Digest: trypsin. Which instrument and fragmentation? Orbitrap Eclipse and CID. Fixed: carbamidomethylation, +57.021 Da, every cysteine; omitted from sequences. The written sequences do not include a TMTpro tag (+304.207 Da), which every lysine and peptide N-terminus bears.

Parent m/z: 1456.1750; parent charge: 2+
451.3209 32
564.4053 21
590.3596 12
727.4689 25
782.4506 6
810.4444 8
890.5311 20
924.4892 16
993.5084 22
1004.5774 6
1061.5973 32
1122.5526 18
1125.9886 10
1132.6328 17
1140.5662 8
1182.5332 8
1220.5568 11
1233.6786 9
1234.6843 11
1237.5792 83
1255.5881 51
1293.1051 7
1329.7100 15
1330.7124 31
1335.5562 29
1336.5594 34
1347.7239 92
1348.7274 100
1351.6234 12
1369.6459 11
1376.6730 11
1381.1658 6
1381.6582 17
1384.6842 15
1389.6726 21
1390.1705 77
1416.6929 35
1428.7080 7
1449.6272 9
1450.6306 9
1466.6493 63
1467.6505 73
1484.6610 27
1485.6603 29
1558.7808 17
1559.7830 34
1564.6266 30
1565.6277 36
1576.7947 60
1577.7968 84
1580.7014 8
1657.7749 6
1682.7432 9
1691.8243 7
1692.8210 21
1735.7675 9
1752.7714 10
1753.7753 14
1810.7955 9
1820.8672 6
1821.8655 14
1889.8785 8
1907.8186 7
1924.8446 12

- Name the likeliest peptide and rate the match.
  REGYNS(ph)EDNDNTAGNYYLK (prob. 99%)

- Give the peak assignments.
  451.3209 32 y1
564.4053 21 y2
590.3596 12 b2
727.4689 25 y3
782.4506 6 a4
810.4444 8 b4
890.5311 20 y4
924.4892 16 b5
993.5084 22 b6-H3PO4
1004.5774 6 y5
1061.5973 32 y6
1122.5526 18 b7-H3PO4
1125.9886 10 unassigned
1132.6328 17 y7
1140.5662 8 unassigned
1182.5332 8 unassigned
1220.5568 11 unassigned
1233.6786 9 y8
1234.6843 11 y8+i
1237.5792 83 b8-H3PO4
1255.5881 51 unassigned
1293.1051 7 unassigned
1329.7100 15 y9-H2O
1330.7124 31 unassigned
1335.5562 29 b8
1336.5594 34 b8+i
1347.7239 92 y9
1348.7274 100 y9+i
1351.6234 12 b9-H3PO4
1369.6459 11 unassigned
1376.6730 11 unassigned
1381.1658 6 unassigned
1381.6582 17 unassigned
1384.6842 15 unassigned
1389.6726 21 unassigned
1390.1705 77 unassigned
1416.6929 35 unassigned
1428.7080 7 unassigned
1449.6272 9 unassigned
1450.6306 9 unassigned
1466.6493 63 b10-H3PO4
1467.6505 73 b10-H3PO4+i
1484.6610 27 unassigned
1485.6603 29 unassigned
1558.7808 17 y11-H2O
1559.7830 34 y11-NH3
1564.6266 30 b10
1565.6277 36 b10+i
1576.7947 60 y11
1577.7968 84 y11+i
1580.7014 8 b11-H3PO4
1657.7749 6 unassigned
1682.7432 9 unassigned
1691.8243 7 y12
1692.8210 21 unassigned
1735.7675 9 unassigned
1752.7714 10 b13-H3PO4
1753.7753 14 b13-H3PO4+i
1810.7955 9 unassigned
1820.8672 6 y13
1821.8655 14 unassigned
1889.8785 8 y14-H3PO4
1907.8186 7 unassigned
1924.8446 12 unassigned

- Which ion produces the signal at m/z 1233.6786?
  It is y8 at m/z 1233.6786: the last 8 residues (TAGNYYLK), charge 1+.